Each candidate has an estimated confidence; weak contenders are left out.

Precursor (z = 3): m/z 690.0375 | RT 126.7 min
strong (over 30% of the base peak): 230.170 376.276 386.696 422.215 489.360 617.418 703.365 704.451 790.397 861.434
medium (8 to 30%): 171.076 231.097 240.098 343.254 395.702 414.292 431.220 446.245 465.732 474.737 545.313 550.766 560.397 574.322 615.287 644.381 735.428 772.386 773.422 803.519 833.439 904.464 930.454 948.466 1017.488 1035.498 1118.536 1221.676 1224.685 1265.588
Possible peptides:
- (tmt)-LAC(cam)ESASSTEVSGALK(tmt) | near certain
PTMs: a TMT 6/10/11-plex tag on the N-terminus, carbamidomethylation on C3 and a TMT 6/10/11-plex tag on K16
Elemental formula: C81[13C]8H152N20[15N]2O31S
Precursor error: -0.8 ppm
Backbone bonds with an ion: 14 of 15
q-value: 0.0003
From protein: Integrin alpha-M (ITGAM, P11215)
Fragment annotation: cleaved tag (230.170) | internal TE (231.097) | b1+ (343.254) | y1+ (376.276) | b2+ (414.292) | y2+ (489.360) | y3+ (560.397) | b3+ (574.322) | y4+ (617.418) | b4+ (703.365) | y5+ (704.451) | b5-H2O+ (772.386) | b5+ (790.397) | y6+ (803.519) | a6+ (833.439) | b6+ (861.434) | b7-H2O+ (930.454) | b7+ (948.466) | b8-H2O+ (1017.488) | b8+ (1035.498) | b9-H2O+ (1118.536) | b10+ (1265.588)

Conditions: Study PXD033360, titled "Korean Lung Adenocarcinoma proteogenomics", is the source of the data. The biological source of the sample is Homo sapiens. The sample: material: lung tissue; clinical group: never-smoker lung adenocarcinoma without EGFR or ALK alteration; extract: tryptic peptides, high-pH reversed-phase fraction, global proteome; fraction: 10. The digest was prepared with trypsin. The peptide ions were fragmented by HCD; the mass spectrometer was Q Exactive.